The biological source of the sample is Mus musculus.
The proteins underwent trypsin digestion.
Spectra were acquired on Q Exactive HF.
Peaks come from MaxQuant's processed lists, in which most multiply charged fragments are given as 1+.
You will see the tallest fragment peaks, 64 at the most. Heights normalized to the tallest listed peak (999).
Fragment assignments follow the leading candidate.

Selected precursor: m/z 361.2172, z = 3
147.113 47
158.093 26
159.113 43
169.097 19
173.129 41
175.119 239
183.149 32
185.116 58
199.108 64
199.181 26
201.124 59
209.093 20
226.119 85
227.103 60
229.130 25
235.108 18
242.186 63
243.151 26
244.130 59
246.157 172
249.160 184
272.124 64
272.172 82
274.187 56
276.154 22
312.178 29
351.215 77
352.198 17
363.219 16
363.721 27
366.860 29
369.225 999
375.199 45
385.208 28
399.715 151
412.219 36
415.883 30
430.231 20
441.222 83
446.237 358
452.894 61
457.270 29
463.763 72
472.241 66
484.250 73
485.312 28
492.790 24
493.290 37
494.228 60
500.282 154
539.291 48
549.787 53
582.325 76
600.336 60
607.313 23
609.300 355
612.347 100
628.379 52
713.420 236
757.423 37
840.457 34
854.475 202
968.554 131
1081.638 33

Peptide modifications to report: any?
No, none to report.

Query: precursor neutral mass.
Multiplying (m/z − 1.00728) by 3 gives a neutral mass of 1080.630 Da.

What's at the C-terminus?
It is arginine (R).

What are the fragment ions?
ion	m/z
y1	175.12
y2	272.17
y3	369.23
y3++	185.12
y4	484.25
y5	612.35
y6++	363.22
y7	840.46
y8	968.55
b2	242.19
b6	713.42
y1-NH3	158.09
y3-H2O	351.22
y3-NH3	352.20
y7-NH3++	412.22
precursor	1081.64
DIKD internal	472.24
KDIK internal	485.31

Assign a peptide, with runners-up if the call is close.
- IKDIKDPPR	99%

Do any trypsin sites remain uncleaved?
Yes, 2: after K2 and K5.